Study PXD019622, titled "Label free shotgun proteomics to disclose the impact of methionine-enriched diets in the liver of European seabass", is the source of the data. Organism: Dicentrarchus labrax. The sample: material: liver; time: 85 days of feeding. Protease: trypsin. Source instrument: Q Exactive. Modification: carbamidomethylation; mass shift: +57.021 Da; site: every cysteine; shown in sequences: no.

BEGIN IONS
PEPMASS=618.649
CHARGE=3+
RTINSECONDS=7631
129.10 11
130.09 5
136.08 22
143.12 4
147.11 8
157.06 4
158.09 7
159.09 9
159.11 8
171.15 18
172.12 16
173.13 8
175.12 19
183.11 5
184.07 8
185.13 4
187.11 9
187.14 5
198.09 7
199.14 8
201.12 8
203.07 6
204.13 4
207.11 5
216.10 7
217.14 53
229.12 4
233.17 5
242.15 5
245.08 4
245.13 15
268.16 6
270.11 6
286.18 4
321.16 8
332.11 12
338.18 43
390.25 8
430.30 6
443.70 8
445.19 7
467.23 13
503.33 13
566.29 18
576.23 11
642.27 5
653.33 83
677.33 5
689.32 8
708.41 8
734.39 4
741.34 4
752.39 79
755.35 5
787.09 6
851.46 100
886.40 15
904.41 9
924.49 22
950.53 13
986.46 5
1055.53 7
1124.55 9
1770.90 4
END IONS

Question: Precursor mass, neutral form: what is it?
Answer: 1852.925 Da [(m/z − 1.00728) × 3].

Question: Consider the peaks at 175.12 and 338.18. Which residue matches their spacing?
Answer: The two peaks differ by 163.06; this matches tyrosine (Y), residue mass 163.06.

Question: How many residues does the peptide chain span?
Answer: 16 residues long.

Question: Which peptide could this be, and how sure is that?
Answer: MLSDELNTVVVSVEYR
Posterior probability: 99%

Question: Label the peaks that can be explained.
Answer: immonium Y = 136.08, y1-NH3 = 158.09, int VS-CO = 159.11, int VV-CO = 171.15, int LS-CO = 173.13, y1 = 175.12, int LS-H2O = 183.11, int VS = 187.11, int NT-H2O = 198.09, int VV = 199.14, int LS = 201.12, int SD = 203.07, int NT = 216.10, a2 = 217.14, int VE = 229.12, int DE = 245.08, b2 = 245.13, int VVS-H2O = 268.16, int VVS = 286.18, y2-NH3 = 321.16, int SDE = 332.11, y2 = 338.18, int LSDE = 445.19, y3 = 467.23, y4 = 566.29, b5 = 576.23, y5 = 653.33, b6 = 689.32, y6-H2O = 734.39, y6 = 752.39, y7 = 851.46, b8-H2O = 886.40, b8 = 904.41, y8 = 950.53, b9-NH3 = 986.46

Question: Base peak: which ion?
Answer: That peak, m/z 851.46, is y7: the last 7 residues (VVSVEYR), charge 1+.

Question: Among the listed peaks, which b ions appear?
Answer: b2, b5, b6 and b8.

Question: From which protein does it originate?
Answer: Tumor necrosis factor ligand superfamily member 10 (A0A8C4H9Z6), residues 138 to 153.